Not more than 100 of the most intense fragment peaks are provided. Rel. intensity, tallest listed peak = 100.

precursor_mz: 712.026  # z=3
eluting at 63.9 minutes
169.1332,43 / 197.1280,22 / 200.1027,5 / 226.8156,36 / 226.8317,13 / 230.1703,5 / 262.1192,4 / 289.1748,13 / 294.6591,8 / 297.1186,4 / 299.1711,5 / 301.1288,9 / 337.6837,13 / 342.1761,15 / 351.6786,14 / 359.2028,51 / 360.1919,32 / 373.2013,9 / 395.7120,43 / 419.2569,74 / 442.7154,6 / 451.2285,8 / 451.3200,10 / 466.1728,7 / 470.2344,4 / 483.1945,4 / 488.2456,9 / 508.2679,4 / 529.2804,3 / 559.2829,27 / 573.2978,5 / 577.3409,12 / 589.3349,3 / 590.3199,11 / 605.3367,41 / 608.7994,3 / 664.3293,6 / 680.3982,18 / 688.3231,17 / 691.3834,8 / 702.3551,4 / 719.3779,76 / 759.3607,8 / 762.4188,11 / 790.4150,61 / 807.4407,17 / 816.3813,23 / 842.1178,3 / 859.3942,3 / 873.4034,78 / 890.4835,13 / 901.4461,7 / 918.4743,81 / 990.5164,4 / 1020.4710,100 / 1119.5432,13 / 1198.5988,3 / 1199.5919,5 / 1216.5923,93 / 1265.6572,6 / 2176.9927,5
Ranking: {"[+304.2071]-NWNAQPVFGGAEAEPSR": 0.99}
PTMs: a TMTpro tag on the N-terminus
Backbone bonds with an ion: 14 of 16
Marked peaks:
1020.47	y10
1216.59	y12
918.47	b5
873.40	y9
719.38	b3
419.26	b1
790.42	b4
359.20	y3
169.13	internal-PV-CO
605.34	b2
559.28	y5
816.38	y8
197.13	internal-PV
688.32	y6
342.18	y3-NH3
890.48	a5
1119.54	y11
577.34	a2
762.42	a4
488.25	y4
301.13	internal-WN
691.38	a3
759.36	y7
901.45	b5-NH3
200.10	internal-AQ
702.36	b3-NH3
262.12	internal-FGG
470.23	y4-H2O
608.80	y12++

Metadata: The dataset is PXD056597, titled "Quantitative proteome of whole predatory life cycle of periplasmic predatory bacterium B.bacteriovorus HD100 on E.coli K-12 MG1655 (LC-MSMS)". In terms of species, the sample is from Bdellovibrio bacteriovorus HD100. Sample conditions: strain: HD100 and K-12 MG1655; material: cell pellet; genotype: wild type; medium: Ca/HEPES buffer. Digested with trypsin. The measurements were made on Orbitrap Fusion Lumos.